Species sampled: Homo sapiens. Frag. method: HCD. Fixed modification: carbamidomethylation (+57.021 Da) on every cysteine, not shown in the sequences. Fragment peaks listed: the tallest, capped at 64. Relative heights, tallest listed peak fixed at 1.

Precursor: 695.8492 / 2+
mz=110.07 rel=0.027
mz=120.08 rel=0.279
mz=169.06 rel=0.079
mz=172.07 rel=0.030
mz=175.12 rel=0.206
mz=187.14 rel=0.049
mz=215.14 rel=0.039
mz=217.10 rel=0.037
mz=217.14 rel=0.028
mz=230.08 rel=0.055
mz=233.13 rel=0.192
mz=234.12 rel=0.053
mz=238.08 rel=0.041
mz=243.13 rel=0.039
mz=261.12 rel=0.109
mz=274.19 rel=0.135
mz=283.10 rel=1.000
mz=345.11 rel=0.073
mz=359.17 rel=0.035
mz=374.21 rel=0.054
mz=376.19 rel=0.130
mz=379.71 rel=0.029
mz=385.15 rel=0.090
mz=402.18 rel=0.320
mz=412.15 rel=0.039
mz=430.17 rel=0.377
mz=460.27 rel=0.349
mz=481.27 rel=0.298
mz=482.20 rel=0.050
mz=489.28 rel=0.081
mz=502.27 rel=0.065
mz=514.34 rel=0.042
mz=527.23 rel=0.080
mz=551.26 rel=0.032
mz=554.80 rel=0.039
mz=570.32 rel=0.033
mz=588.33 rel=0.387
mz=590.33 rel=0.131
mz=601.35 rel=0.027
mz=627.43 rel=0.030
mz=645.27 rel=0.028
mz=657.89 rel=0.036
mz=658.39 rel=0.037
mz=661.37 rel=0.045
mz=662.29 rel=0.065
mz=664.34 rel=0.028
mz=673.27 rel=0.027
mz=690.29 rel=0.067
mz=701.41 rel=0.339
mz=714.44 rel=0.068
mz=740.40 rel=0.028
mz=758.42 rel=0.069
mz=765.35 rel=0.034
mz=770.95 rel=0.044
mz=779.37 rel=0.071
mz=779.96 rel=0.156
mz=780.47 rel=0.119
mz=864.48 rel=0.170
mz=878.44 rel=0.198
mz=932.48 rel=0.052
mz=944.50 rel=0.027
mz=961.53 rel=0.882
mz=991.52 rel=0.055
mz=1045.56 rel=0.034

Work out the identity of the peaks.
- imm. F, 120.08
- b2, 169.06
- int. GN, 172.07
- y1, 175.12
- int. PY-CO, 233.13
- int. PY, 261.12
- y2, 274.19
- b3, 283.10
- int. NFP, 359.17
- int. PYL, 374.21
- a4, 402.18
- b4, 430.17
- y3, 460.27
- y7++, 481.27
- int. PYLQ, 502.27
- b5, 527.23
- y8++, 554.80
- y4-H2O, 570.32
- y4, 588.33
- b6-NH3, 673.27
- b6, 690.29
- y5, 701.41
- y6, 864.48
- y7-NH3, 944.50
- y7, 961.53

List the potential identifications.
(pyro)-QGNFPYLQWVR, probability 0.99

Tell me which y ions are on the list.
y1, y2, y3, y4, y5, y6, y7 and y8.

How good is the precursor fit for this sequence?
Theory gives m/z 695.8488; the error is then +0.6 ppm.

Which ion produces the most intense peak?
Peak at m/z 283.10, assigned b3: the first 3 residues (QGN), charge 1+.

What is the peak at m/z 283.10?
Assignment for m/z 283.10: b3, i.e. the first 3 residues (QGN), charge 1+.